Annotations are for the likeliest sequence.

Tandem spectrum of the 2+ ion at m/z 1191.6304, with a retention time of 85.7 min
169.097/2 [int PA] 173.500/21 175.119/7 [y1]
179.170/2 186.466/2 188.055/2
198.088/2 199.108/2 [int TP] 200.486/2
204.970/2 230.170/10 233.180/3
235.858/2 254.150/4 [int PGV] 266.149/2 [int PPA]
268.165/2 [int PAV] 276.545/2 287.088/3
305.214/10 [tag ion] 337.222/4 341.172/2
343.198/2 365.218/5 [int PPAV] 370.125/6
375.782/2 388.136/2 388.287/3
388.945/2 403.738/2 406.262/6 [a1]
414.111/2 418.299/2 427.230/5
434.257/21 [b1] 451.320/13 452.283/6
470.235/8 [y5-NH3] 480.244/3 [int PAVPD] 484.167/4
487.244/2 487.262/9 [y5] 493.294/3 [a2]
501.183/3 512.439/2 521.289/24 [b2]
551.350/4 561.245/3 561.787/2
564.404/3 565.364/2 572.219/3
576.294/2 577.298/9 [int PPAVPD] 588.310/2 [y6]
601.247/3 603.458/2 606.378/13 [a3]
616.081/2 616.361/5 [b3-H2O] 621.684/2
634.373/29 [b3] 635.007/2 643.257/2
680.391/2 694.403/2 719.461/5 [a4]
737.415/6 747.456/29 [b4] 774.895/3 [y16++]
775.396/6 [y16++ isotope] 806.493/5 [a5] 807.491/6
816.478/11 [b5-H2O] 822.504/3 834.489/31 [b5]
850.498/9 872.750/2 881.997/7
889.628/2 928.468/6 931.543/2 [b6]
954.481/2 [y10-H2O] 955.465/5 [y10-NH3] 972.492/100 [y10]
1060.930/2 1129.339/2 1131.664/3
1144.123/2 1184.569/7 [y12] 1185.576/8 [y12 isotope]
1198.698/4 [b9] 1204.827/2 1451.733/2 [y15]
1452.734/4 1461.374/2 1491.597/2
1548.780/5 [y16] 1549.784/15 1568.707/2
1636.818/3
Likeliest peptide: (tmtpro)-ESLLSPPAVPDPGVMTPGSAR, probability 0.99
Modified residues: a TMTpro tag on the N-terminus | Chemical formula: C98[13C]7H173N25[15N]2O33S | Precursor mass error: -5.2 ppm | Share of listed intensity explained: 63% | Bonds covered: 11 of 20 | Residues the ladder does not order: P7-V9, P10-D11, P12-M15, P17-A20

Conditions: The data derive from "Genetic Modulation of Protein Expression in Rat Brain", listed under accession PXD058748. Sample species: Rattus norvegicus. Experimental condition: material: whole brain. Proteolysis: trypsin. Fragment spectra were generated by HCD and measured on Orbitrap Fusion.